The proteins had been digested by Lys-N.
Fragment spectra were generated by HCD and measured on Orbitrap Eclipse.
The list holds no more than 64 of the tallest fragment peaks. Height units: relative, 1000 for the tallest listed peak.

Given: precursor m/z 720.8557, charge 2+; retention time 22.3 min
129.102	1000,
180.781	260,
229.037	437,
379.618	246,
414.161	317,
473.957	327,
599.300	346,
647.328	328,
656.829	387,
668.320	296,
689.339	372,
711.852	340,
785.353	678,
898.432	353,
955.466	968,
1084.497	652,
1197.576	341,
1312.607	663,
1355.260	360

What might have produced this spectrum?
KDLEGLSQRHEE, very high

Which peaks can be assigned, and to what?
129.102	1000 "?",
180.781	260 "?",
229.037	437 "?",
379.618	246 "?",
414.161	317 "y3",
473.957	327 "?",
599.300	346 "y10²⁺",
647.328	328 "b11²⁺",
656.829	387 "?",
668.320	296 "?",
689.339	372 "?",
711.852	340 "precursor-H2O²⁺",
785.353	678 "y6",
898.432	353 "y7",
955.466	968 "y8",
1084.497	652 "y9",
1197.576	341 "y10",
1312.607	663 "y11",
1355.260	360 "?"

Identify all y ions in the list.
y3, y6, y7, y8, y9, y10 and y11.

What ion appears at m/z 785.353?
The peak at m/z 785.353 comes from y6, that is, the last 6 residues (SQRHEE), charge 1+.